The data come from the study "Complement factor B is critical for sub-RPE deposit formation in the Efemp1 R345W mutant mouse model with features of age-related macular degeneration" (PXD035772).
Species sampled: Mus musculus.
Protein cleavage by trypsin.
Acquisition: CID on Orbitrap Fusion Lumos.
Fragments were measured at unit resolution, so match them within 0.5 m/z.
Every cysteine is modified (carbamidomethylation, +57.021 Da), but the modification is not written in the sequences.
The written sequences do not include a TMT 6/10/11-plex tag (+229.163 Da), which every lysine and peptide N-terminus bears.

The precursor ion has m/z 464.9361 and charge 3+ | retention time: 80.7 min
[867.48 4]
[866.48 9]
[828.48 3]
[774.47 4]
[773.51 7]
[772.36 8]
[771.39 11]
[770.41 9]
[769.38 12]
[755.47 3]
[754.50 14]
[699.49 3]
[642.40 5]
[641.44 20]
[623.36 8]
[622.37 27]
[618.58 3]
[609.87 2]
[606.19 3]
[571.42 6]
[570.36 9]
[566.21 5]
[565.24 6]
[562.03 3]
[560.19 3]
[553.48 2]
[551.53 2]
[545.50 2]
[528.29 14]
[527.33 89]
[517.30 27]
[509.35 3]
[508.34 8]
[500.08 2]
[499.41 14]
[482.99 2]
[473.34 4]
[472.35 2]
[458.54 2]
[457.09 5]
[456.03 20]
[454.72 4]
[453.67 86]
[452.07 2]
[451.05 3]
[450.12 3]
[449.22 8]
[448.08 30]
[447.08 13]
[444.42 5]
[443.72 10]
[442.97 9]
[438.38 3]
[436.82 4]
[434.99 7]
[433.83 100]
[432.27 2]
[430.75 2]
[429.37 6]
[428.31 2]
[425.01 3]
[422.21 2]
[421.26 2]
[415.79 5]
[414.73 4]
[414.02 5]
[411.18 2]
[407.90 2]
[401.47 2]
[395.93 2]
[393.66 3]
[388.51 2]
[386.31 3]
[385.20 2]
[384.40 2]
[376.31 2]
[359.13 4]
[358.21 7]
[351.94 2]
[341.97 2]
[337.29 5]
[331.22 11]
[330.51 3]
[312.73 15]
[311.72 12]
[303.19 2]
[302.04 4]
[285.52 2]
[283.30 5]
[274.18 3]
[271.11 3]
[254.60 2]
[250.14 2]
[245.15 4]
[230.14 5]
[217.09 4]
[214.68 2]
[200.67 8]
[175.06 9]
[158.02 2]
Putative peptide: TPVPFGGPHVR, 99%
PTMs: only the fixed ones
Molecular formula: C62[13C]4H102N17[15N]O15
Calculated mass: 1391.7877 Da
Mass error: -0.9 ppm
Explained intensity: 43%
Backbone bonds with an ion: 10 of 10
Measured neutral mass: 1391.786 Da
Order taken from the database: none
Peak annotations: y8++ 433.83, b3 527.33, y6 622.37, b4++ 312.73, b3 isotope 528.29, a3 499.41, y7 769.38, y6++ 311.72, b1 331.22, b5 771.39, b7++ 443.72, y8 866.48, y1 175.06, y4 508.34, y6 isotope 623.36, y5 565.24, y2 274.18, b6 828.48, b2 428.31, y3 411.18